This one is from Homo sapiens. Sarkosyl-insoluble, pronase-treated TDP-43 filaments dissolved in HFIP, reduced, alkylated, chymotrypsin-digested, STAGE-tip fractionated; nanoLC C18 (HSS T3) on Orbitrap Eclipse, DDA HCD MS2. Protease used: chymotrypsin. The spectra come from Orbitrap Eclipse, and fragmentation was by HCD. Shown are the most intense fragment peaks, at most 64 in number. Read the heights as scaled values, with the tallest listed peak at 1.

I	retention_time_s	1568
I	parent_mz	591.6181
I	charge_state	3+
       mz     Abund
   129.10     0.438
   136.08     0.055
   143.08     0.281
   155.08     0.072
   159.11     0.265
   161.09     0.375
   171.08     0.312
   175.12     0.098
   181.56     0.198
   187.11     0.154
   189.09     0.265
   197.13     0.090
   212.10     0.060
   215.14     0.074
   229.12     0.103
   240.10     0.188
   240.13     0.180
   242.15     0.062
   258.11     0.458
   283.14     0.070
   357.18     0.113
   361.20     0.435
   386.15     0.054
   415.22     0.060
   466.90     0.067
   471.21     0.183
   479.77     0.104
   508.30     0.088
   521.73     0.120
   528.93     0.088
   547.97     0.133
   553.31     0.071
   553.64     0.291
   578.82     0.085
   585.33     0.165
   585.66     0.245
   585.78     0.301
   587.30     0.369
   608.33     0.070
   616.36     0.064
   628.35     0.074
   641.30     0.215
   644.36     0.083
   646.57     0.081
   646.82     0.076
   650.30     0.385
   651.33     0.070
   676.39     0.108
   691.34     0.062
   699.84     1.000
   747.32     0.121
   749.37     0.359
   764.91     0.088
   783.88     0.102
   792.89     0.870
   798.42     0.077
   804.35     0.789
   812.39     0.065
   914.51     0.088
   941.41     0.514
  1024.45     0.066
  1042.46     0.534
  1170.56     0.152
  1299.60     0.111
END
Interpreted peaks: 175.12 -> y1+ +R | 361.20 -> y2+ +W | 587.30 -> y4+ +PE | 747.32 -> y5+ +C(cam) | 804.35 -> y6+ +G | 941.41 -> y7+ +H | 471.21 -> y7++ | 1042.46 -> y8+ +T | 521.73 -> y8++ | 1170.56 -> y9+ +K | 585.78 -> y9++ | 1299.60 -> y10+ +E | 650.30 -> y10++ | 699.84 -> y11++ +V | 749.37 -> y12++ +V | 792.89 -> y13++ +S | 528.93 -> y13+++ | 189.09 -> b2+ +ST | 1024.45 -> y8-H2O+ | 641.30 -> y10-H2O++ | 783.88 -> y13-H2O++ | 171.08 -> b2-H2O+ | 258.11 -> b3-H2O+ | 357.18 -> b4-H2O+ | 161.09 -> a2+ | 159.11 -> internal SV-CO | 187.11 -> internal SV | 229.12 -> internal VE | 415.22 -> internal SVVE
Assignment: STSVVEKTHGC(cam)PEWR
ID confidence: very strong
Mods: carbamidomethylation on C11 | Molecular formula: C75H117N23O25S | Monoisotopic mass: 1771.8312 Da | Bond coverage: 12 of 14 | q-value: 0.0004 | Measured neutral mass: 1771.832 Da | Termini: one end was not made by the enzyme